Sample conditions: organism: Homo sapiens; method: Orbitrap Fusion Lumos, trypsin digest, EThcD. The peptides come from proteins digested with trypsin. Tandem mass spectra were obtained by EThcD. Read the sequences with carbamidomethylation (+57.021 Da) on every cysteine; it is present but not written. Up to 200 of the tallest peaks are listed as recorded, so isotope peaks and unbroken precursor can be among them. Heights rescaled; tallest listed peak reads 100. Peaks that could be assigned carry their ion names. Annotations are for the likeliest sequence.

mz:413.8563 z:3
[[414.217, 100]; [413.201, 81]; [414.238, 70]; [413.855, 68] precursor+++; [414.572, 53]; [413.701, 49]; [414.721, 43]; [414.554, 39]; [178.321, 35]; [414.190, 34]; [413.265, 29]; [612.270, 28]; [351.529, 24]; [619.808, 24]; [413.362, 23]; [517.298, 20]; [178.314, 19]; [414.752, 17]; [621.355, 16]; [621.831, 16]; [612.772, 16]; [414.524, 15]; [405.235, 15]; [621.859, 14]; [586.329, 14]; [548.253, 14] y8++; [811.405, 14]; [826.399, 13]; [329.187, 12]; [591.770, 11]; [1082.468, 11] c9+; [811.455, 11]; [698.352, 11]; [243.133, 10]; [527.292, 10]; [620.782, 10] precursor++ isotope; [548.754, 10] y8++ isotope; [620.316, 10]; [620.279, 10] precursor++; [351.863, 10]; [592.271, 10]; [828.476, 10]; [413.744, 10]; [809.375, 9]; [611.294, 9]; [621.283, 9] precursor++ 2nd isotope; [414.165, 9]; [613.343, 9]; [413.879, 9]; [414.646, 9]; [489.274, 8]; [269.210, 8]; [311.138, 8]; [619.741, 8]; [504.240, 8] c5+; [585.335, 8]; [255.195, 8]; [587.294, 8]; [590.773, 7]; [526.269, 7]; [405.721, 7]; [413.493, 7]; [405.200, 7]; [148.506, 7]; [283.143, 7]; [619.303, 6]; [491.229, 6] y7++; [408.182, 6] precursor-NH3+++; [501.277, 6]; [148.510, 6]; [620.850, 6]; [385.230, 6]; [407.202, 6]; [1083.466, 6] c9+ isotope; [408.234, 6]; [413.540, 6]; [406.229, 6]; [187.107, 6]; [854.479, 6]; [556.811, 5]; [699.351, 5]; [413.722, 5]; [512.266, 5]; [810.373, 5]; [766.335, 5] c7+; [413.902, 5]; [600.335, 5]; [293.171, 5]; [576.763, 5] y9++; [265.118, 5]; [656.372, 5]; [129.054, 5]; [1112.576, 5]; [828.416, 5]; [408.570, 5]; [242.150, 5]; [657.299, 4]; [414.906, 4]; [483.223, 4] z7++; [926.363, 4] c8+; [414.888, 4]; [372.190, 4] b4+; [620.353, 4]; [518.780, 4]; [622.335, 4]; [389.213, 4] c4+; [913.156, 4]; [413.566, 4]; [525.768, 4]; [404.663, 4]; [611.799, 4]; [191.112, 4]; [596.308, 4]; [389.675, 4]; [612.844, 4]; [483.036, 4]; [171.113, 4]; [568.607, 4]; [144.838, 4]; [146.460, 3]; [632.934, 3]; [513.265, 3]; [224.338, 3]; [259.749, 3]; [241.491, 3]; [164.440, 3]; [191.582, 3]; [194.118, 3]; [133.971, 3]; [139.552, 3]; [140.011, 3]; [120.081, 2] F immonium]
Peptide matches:
1. SGNLDDFCRR (70%)
2. SGNIDDFCRR (20%)
Measured neutral mass: 1238.547 Da